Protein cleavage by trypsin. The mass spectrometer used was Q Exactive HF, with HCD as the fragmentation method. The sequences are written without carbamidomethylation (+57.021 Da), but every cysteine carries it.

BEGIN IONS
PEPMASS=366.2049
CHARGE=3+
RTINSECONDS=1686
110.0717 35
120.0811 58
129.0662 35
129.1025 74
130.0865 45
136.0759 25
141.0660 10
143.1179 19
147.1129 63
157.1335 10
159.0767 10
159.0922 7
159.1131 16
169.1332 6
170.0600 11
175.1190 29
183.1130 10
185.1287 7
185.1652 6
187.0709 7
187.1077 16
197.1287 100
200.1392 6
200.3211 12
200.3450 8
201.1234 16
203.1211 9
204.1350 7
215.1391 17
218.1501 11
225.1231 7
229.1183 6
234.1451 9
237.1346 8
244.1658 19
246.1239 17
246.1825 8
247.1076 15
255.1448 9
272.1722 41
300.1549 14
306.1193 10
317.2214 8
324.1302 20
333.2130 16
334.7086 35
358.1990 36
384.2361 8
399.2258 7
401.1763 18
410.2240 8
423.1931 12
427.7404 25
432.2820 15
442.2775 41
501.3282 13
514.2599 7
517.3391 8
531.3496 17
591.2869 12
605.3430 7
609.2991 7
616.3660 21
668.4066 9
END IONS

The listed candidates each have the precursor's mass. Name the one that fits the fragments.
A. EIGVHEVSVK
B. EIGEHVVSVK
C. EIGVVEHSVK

B fits best.

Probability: 99%
Annotated peaks:
y1 147.1129
y2 246.1825
y3 333.2130
y4 432.2820
y5 531.3496
y6 668.4066
y6^2 334.7086
y7^2 399.2258
y8^2 427.7404
b3 300.1549
y1-H2O 129.1025
y1-NH3 130.0865
b2-H2O 225.1231
a2 215.1391
int. GEH-H2O 306.1193
int. GEH 324.1302
imm H 110.0717